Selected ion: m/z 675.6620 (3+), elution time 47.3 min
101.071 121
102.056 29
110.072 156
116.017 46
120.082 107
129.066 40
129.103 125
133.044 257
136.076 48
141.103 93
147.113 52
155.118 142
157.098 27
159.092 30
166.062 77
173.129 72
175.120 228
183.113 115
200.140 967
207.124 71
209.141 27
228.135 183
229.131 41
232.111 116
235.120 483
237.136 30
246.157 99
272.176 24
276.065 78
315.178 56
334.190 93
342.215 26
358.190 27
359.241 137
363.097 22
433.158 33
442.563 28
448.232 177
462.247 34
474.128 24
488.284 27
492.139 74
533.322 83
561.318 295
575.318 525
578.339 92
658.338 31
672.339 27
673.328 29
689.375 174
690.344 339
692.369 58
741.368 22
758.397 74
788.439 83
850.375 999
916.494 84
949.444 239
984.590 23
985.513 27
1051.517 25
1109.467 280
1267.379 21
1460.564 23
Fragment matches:
101.07 imm. Q
102.06 imm. E
110.07 imm. H
133.04 imm. C(cam)
175.12 y1
200.14 a2
207.12 internal PH-CO
209.14 internal HV-CO
228.14 b2
229.13 y2-NH3
235.12 internal PH
237.14 internal HV
246.16 y2
276.07 internal C(cam)D
334.19 internal PHV
342.22 y3-NH3
359.24 y3
363.10 internal C(cam)DS
448.23 internal PHVN
462.25 b4
488.28 y4
492.14 internal C(cam)DSE
533.32 a5
561.32 b5
575.32 y5
658.34 b6-NH3
672.34 y6-H2O
689.38 internal PHVNLQ
690.34 y6
788.44 b7
850.38 y7
949.44 y8
1109.47 y9
Peptide matches:
#1 NIPHVNLQC(cam)VC(cam)DSEIAR - very high
Modified residues: carbamidomethylation on C9 and carbamidomethylation on C11
Molecular formula: C83H137N27O28S2
Error: +3.6 ppm
Matched intensity: 78%
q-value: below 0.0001
Residues whose order the peaks leave open: N1-I2, P3-H4, N6-L7

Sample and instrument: Sample details: material: cell pellet. The proteins underwent trypsin digestion. The instrument was Q Exactive.